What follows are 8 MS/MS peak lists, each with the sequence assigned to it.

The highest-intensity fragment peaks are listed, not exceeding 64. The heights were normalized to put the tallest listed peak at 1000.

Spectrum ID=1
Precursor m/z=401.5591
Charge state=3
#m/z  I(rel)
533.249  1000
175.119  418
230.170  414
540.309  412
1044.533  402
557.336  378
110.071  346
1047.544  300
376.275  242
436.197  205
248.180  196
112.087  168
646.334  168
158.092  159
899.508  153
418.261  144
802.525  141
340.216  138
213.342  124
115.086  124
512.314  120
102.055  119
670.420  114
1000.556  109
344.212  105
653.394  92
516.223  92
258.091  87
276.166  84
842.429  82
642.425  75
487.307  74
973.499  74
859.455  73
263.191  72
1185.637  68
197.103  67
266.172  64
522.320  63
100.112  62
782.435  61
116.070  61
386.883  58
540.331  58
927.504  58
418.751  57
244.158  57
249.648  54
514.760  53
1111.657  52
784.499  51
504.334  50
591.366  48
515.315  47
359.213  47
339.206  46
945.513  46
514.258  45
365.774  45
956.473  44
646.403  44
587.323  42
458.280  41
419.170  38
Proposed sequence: [TMT6plex]-NGRLPC[Carbamidomethyl]TR (0.99)
Mods: a TMT 6/10/11-plex tag on the N-terminus and carbamidomethylation on C6 | Formula: C46[13C]4H88N17[15N]O14S | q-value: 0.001 | Source protein: Serine protease inhibitor Kazal-type 5 (SPINK5, Q9NQ38)
Identified fragments: 112.087: imm(R-NH3) | 158.092: y1-NH3 | 175.119: y1 | 230.170: tag ion | 258.091: int(PC[Carbamidomethyl]) | 276.166: y2 | 344.212: b1 | 419.170: y3-NH3 | 436.197: y3 | 516.223: y4-NH3 | 533.249: y4 | 540.309: b3-NH3 | 557.336: b3 | 642.425: a4 | 646.334: y5 | 653.394: b4-NH3 | 670.420: b4 | 842.429: y7-NH3 | 859.455: y7 | 899.508: a6 | 927.504: b6

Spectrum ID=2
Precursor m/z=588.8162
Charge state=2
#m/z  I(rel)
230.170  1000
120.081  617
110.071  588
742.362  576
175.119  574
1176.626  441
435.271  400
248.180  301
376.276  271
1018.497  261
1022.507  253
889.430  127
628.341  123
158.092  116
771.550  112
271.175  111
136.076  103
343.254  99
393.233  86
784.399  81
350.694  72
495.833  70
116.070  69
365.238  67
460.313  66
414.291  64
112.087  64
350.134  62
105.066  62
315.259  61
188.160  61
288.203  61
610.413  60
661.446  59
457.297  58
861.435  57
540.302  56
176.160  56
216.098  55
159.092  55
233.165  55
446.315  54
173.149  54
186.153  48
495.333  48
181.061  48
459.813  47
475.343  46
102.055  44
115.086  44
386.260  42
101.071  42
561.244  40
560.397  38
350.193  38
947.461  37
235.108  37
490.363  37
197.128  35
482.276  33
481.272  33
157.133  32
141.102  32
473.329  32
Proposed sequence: [TMT6plex]-YFSDFLR (0.90)
Mods: a TMT 6/10/11-plex tag on the N-terminus | Formula: C54[13C]4H82N11[15N]O14 | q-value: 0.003 | Source protein: Regulator of G-protein signaling 12 (RGS12, O14924)
Identified fragments: 112.087: imm(R-NH3) | 120.081: imm(F) | 136.076: imm(Y) | 158.092: y1-NH3 | 175.119: y1 | 230.170: tag ion | 271.175: y2-NH3 | 288.203: y2 | 350.134: int(FSD) | 365.238: a1 | 393.233: b1 | 435.271: y3 | 540.302: b2 | 742.362: b4 | 784.399: y6 | 861.435: a5 | 889.430: b5 | 1176.626: prec

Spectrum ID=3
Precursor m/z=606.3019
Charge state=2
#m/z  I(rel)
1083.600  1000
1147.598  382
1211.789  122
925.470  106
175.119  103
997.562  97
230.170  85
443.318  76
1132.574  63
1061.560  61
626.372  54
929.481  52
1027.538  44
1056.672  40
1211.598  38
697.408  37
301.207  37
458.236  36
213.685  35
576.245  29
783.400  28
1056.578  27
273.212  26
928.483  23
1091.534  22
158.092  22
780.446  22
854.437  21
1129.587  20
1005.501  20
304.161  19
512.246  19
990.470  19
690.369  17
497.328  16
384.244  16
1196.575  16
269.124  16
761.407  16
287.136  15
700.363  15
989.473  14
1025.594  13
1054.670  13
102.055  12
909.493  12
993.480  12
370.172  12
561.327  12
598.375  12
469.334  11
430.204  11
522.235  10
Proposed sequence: [TMT6plex]-AM[Oxidation]IEAM[Oxidation]ER (0.90)
Mods: a TMT 6/10/11-plex tag on the N-terminus, oxidation on M2 and oxidation on M6 | Formula: C46[13C]4H87N12[15N]O17S2 | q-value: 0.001 | Source protein: Guanine nucleotide-binding protein subunit alpha-15 (GNA15, P30679)
Identified fragments: 102.055: imm(E) | 158.092: y1-NH3 | 175.119: y1 | 230.170: tag ion | 273.212: a1 | 287.136: y2-NH3 | 301.207: b1 | 304.161: y2 | 384.244: b2-CH4SO | 458.236: y4-CH4SO | 497.328: b3-CH4SO | 522.235: y4 | 561.327: b3 | 626.372: b4-CH4SO | 690.369: b4 | 697.408: b5-CH4SO | 700.363: y6-CH4SO | 761.407: b5 | 1211.598: prec

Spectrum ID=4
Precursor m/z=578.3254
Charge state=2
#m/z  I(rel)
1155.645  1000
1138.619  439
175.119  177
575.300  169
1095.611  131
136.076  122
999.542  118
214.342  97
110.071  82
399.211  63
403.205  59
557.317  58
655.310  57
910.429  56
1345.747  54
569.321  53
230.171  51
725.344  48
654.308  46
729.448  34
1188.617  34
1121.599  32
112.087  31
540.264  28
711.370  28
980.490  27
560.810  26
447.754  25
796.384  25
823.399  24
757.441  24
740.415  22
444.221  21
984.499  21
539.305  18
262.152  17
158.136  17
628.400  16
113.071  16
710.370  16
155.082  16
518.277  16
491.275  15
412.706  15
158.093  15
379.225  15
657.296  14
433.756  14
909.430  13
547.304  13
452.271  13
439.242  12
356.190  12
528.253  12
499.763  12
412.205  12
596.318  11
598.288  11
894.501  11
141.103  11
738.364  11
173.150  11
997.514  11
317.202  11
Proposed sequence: [TMT6plex]-LREEHSR (0.95)
Mods: a TMT 6/10/11-plex tag on the N-terminus | Formula: C45[13C]4H83N16[15N]O15 | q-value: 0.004 | Source protein: Envoplakin (EVPL, Q92817)
Identified fragments: 110.071: imm(H) | 112.087: imm(R-NH3) | 158.093: y1-NH3 | 175.119: y1 | 230.171: tag ion | 262.152: y2 | 379.225: b4++ | 399.211: y3 | 439.242: b5-NH3++ | 447.754: b5++ | 491.275: b6++ | 528.253: y4 | 569.321: prec-H2O++ | 628.400: b3 | 657.296: y5 | 729.448: a4 | 740.415: b4-NH3 | 757.441: b4 | 894.501: b5 | 1155.645: prec

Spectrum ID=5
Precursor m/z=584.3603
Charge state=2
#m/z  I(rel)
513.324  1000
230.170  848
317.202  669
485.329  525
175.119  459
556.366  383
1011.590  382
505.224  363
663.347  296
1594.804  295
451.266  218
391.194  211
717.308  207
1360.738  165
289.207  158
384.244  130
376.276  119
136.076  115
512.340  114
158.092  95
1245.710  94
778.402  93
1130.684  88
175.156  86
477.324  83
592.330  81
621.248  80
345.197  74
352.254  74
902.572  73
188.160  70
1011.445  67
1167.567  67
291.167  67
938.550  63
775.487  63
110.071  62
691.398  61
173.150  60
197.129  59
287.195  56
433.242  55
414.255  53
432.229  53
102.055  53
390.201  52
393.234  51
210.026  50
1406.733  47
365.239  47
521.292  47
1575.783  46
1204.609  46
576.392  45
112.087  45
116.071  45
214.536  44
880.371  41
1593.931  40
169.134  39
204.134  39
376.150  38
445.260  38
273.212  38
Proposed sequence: [TMT6plex]-YGAAVTK[TMT6plex] (0.90)
Mods: a TMT 6/10/11-plex tag on the N-terminus and a TMT 6/10/11-plex tag on K7 | Formula: C48[13C]8H92N10[15N]2O14 | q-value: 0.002 | Source protein: Hydroxyacid-oxoacid transhydrogenase, mitochondrial (ADHFE1, Q8IWW8)
Identified fragments: 136.076: imm(Y) | 230.170: tag ion | 365.239: a1 | 376.276: y1 | 393.234: b1 | 477.324: y2 | 521.292: b3 | 576.392: y3 | 592.330: b4 | 691.398: b5 | 775.487: y6

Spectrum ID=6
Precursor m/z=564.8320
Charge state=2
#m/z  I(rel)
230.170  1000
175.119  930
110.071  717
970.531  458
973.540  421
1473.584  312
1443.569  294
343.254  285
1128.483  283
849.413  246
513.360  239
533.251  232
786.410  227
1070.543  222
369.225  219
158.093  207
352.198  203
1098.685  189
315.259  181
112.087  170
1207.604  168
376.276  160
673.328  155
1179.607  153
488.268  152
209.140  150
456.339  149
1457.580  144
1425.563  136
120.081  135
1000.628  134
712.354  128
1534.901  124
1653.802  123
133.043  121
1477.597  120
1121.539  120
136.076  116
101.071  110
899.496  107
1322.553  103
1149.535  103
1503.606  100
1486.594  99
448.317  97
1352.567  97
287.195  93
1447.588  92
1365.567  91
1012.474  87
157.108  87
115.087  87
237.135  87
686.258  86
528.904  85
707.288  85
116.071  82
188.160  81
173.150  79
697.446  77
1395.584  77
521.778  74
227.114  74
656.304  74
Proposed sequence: [TMT6plex]-LLGPSQER (0.95)
Mods: a TMT 6/10/11-plex tag on the N-terminus | Formula: C46[13C]4H86N13[15N]O15 | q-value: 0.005 | Source protein: HAUS augmin-like complex subunit 4 (HAUS4, Q9H6D7)
Identified fragments: 101.071: imm(Q) | 112.087: imm(R-NH3) | 157.108: y1-H2O | 158.093: y1-NH3 | 175.119: y1 | 230.170: tag ion | 315.259: a1 | 343.254: b1 | 456.339: b2 | 513.360: b3 | 656.304: y6-NH3 | 673.328: y6 | 697.446: b5 | 786.410: y7

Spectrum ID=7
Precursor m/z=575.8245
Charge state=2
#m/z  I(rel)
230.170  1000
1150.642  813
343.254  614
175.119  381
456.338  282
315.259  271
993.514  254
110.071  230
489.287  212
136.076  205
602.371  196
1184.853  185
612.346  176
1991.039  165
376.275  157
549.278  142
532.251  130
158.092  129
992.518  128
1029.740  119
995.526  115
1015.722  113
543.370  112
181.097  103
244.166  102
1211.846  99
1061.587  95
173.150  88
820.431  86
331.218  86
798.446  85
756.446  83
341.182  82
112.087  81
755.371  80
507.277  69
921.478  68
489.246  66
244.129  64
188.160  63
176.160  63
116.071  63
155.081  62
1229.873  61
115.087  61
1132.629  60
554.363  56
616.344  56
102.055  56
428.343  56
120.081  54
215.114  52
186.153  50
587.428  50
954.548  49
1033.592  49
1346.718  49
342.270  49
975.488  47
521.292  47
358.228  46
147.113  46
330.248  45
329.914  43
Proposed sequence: [TMT6plex]-TASLPGYGR (0.95)
Mods: a TMT 6/10/11-plex tag on the N-terminus | Formula: C48[13C]4H84N13[15N]O15 | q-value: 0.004 | Source protein: Actin-binding LIM protein 1 (ABLIM1, O14639)
Identified fragments: 112.087: imm(R-NH3) | 136.076: imm(Y) | 158.092: y1-NH3 | 175.119: y1 | 215.114: y2-NH3 | 230.170: tag ion | 331.218: b1 | 489.287: b3 | 532.251: y5-NH3 | 549.278: y5 | 602.371: b4 | 756.446: b6 | 820.431: y8 | 1150.642: prec

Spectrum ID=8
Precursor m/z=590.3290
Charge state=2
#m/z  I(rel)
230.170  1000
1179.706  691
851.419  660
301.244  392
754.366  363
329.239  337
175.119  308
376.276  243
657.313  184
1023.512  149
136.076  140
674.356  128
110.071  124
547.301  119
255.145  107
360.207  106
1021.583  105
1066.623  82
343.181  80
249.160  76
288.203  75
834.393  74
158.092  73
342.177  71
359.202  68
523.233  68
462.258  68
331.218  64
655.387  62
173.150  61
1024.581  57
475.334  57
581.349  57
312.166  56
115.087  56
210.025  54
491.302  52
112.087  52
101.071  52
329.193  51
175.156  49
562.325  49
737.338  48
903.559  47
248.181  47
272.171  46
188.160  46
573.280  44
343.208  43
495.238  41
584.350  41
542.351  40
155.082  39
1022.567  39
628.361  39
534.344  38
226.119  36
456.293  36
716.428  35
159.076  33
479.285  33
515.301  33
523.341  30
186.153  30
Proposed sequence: [TMT6plex]-VPPPC[Carbamidomethyl]APGR (0.95)
Mods: a TMT 6/10/11-plex tag on the N-terminus and carbamidomethylation on C5 | Formula: C49[13C]4H87N14[15N]O13S | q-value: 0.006 | Source protein: Latent-transforming growth factor beta-binding protein 4 (LTBP4, Q8N2S1)
Identified fragments: 112.087: imm(R-NH3) | 158.092: y1-NH3 | 175.119: y1 | 226.119: int(APG) | 230.170: tag ion | 301.244: a1 | 312.166: y3-NH3 | 329.193: y3 | 329.239: b1 | 523.233: int(PPPC[Carbamidomethyl]A) | 523.341: b3 | 657.313: y6 | 737.338: y7-NH3 | 754.366: y7 | 834.393: y8-NH3 | 851.419: y8

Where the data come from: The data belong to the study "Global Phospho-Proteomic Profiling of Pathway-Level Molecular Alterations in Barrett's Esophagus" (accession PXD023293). Species sampled: Homo sapiens. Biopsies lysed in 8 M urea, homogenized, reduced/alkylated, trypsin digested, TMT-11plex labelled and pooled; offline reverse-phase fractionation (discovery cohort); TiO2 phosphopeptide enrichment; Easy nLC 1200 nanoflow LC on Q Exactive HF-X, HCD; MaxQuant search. Protease used: trypsin. For these measurements the instrument was Q Exactive HF-X. Fragment m/z values are singly charged equivalents where a charge could be assigned, and as recorded otherwise.